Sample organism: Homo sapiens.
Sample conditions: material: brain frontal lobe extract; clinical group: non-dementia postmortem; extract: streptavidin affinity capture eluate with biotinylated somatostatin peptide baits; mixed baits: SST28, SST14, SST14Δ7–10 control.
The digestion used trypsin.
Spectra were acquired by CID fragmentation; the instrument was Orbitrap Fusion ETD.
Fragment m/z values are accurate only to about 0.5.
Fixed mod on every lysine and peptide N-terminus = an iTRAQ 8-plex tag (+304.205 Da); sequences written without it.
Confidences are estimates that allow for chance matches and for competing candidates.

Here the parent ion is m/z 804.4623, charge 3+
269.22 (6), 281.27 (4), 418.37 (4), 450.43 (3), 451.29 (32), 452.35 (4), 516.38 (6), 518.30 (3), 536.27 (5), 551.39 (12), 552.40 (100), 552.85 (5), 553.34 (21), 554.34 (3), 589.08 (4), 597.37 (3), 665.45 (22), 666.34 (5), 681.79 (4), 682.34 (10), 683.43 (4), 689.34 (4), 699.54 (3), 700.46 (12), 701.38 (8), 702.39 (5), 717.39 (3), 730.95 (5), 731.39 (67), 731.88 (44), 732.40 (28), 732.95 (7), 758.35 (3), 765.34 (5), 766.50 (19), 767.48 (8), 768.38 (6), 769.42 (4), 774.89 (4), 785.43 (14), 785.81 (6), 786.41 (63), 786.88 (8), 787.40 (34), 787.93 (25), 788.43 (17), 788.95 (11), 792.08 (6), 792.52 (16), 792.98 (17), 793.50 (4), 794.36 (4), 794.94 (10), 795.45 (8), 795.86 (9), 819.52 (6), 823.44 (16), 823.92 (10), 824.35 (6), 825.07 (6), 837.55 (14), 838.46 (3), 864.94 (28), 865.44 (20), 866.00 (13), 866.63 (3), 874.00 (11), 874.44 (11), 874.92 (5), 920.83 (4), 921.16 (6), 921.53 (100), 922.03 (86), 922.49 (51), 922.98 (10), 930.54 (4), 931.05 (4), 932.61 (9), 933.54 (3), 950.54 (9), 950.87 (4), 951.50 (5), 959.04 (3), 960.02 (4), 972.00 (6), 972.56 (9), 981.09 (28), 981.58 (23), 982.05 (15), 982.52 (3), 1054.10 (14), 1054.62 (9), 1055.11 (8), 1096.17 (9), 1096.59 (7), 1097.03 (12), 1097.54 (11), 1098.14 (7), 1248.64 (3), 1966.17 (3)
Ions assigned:
451.29,y1 +K
552.40,y2 +T
665.45,y3 +I
766.50,y4 +T
837.55,y5 +A
418.37,b1 +I
792.52,b5
1248.64,b10
682.34,b11++ +N
731.39,b12++ +V
787.93,b13++ +L
823.44,b14++ +A
874.00,b15++ +T
930.54,b16++ +I
981.09,b17++ +T
819.52,y5-H2O
932.61,y6-H2O
864.94,b15-H2O++
921.53,b16-H2O++
972.00,b17-H2O++
950.54,y6 or a7
452.35,y1 M+1
666.34,y3 M+1
767.48,y4 M+1
838.46,y5 M+1
933.54,y6-H2O M+1
Putative peptide: ISVMGGEQAANVLATITK (prob. 90%)
Modifications: only the fixed ones
Molecular formula: C91[13C]14H183N27[15N]2O32S
Matched intensity: 40%
Bonds covered: 10 of 17
Protein match: Methylcrotonoyl-CoA carboxylase beta chain, mitochondrial (MCCC2, Q9HCC0)
Location: 470-487
Taxon: Homo sapiens
Observed mass: 2410.365 Da
Order taken from the database: S2-G5, G6-A10